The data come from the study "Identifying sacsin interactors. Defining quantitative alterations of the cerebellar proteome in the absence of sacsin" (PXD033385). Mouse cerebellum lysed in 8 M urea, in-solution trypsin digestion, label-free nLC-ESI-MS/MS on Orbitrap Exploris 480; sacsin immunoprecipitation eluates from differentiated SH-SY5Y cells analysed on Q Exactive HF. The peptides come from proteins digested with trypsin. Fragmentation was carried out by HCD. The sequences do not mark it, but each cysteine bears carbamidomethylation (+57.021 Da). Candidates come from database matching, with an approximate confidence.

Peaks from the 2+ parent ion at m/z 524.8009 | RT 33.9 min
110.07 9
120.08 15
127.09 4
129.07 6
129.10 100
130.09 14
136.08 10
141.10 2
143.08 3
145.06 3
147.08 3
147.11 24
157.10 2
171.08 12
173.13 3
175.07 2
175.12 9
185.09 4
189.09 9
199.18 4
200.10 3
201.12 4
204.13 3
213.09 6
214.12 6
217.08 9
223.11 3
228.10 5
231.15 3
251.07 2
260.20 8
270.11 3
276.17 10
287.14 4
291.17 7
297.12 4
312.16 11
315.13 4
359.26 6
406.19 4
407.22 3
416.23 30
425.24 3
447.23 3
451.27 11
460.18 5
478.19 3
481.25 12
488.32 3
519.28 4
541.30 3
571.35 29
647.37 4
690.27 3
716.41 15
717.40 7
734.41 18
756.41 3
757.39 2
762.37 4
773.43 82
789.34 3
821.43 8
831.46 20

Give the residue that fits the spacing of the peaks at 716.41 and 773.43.
With a residue mass of 57.02, glycine (G) matches the gap of 57.02.

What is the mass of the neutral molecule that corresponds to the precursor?
First m/z − 1.00728, then × 2: 1047.587 Da.

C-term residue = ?
R (arginine).

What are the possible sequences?
FKGPMTVLR (99%)

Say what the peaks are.
y7 at 773.43 | y6 at 716.41 | immonium F at 120.08 | y8++ at 451.27 | b2 at 276.17 | y1 at 175.12 | y7-NH3 at 756.41 | y4 at 488.32

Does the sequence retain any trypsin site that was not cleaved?
1, after K2.

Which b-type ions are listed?
b2.